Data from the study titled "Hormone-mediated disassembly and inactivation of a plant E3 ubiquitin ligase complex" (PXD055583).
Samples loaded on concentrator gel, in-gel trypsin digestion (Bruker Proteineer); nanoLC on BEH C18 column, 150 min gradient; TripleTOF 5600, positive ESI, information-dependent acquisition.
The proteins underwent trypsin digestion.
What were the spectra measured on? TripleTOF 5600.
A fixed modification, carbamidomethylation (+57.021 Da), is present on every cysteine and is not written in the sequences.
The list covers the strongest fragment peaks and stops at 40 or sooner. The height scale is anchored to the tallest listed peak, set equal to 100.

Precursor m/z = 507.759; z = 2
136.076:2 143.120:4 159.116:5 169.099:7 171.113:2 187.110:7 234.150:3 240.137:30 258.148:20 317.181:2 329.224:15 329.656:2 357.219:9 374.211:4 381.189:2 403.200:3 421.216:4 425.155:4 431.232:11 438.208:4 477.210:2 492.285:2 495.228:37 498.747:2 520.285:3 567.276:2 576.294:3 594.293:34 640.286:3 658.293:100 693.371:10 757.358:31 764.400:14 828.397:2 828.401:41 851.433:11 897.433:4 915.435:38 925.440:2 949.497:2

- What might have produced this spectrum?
  VSAVYGGM(ox)SK
Est. probability: 0.99

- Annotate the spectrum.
  234.150: y2, 381.189: y3, 438.208: y4, 495.228: y5, 658.293: y6, 329.656: y6^2, 757.358: y7, 828.397: y8, 915.435: y9, 187.110: b2, 258.148: b3, 357.219: b4, 520.285: b5, 374.211: y4-64, 431.232: y5-64, 477.210: y5-18, 594.293: y6-64, 640.286: y6-18, 764.400: y8-64, 851.433: y9-64, 897.433: y9-18, 169.099: b2-18, 240.137: b3-18, 159.116: a2, 329.224: a4, 492.285: a5, 498.747: parent-18^2, 143.120: int(AV-28), 171.113: int(AV), 421.216: int(SAVY), 425.155: int(YGGM(ox)), 136.076: immonium Y

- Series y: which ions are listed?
  y2, y3, y4, y5, y6, y7, y8 and y9.

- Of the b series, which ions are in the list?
  b2, b3, b4 and b5.

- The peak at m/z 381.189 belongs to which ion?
  m/z 381.189, ion y3, the last 3 residues (MSK), charge 1+.